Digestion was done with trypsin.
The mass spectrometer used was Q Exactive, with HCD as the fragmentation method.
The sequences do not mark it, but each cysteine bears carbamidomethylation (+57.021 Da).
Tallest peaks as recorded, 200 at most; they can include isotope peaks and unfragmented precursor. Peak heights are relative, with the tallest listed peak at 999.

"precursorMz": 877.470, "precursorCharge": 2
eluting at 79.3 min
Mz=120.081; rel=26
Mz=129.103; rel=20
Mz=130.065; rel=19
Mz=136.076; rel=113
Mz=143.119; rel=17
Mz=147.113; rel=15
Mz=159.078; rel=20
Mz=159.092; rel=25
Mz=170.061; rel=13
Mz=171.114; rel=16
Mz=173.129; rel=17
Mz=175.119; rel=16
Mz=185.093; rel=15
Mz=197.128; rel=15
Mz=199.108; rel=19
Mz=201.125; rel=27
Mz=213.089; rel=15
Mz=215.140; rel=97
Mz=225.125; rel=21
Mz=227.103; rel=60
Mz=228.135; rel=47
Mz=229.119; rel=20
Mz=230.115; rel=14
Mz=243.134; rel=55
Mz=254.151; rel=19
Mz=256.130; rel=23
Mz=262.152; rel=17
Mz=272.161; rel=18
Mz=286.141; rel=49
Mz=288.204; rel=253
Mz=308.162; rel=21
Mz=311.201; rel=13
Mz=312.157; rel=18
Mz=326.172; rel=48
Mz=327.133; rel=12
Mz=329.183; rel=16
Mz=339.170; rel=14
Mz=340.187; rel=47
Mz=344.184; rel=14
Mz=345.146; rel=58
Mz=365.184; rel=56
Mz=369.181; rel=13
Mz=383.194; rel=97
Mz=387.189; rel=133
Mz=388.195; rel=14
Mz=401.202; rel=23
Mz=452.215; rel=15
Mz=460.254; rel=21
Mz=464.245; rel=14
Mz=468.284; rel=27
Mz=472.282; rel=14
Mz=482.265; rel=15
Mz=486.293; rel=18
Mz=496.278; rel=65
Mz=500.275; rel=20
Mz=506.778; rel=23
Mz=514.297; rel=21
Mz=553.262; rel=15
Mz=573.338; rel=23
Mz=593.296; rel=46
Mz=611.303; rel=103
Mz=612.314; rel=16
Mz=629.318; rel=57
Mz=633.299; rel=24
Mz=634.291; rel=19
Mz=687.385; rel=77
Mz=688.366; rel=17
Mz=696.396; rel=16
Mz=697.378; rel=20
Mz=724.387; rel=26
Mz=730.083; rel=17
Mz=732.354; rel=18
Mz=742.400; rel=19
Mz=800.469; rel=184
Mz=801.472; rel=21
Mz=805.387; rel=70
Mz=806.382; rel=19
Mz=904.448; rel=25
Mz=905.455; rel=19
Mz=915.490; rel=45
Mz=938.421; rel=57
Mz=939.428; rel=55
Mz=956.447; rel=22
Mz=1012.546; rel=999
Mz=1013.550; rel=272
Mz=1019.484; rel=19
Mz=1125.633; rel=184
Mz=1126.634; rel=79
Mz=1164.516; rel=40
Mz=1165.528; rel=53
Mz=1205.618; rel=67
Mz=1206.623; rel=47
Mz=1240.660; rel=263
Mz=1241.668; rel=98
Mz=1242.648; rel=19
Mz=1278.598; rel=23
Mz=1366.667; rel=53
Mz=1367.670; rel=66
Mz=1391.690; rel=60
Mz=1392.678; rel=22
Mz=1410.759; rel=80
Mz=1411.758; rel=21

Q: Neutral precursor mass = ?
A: The m/z less the proton mass (1.00728), all multiplied by 2, is 1752.925 Da.

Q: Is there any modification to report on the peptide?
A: Modifications to report: none.

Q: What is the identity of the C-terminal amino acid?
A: That is arginine (R).

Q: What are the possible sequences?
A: {"ELTGLDLPDINLGDLR": "99%"}

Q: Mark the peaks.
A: internal GL-28 143.12, internal TG 159.08, internal GL 171.11, y1 175.12, internal PD-28 185.09, internal LD-28 201.13, internal PD 213.09, a2 215.14, b2-18 225.13, internal IN 228.14, internal LD 229.12, b2 243.13, internal LTG-18 254.15, internal LTG 272.16, internal GLD 286.14, y2 288.20, b3-18 326.17, b3 344.18, b4-18 383.19, internal TGLD 387.19, internal TGLD M+1 388.20, b4 401.20, y4 460.25, a5 486.29, b5-18 496.28, y9(2+) 506.78, b5 514.30, y5 573.34, b6-18 611.30, y11-17(2+) 612.31, b6 629.32, y6 687.39, y13-17(2+) 697.38, b7-18 724.39, b7 742.40, y7 800.47, y7 M+1 801.47, y8 915.49, y9 1012.55, y9 M+1 1013.55, y10 1125.63, y10 M+1 1126.63, y11 1240.66, y11 M+1 1241.67, y13 1410.76, y13 M+1 1411.76

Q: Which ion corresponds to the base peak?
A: The peak at m/z 1012.546 is assigned to y9, which represents the last 9 residues (PDINLGDLR), charge 1+.

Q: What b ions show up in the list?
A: b2, b3, b4, b5, b6 and b7.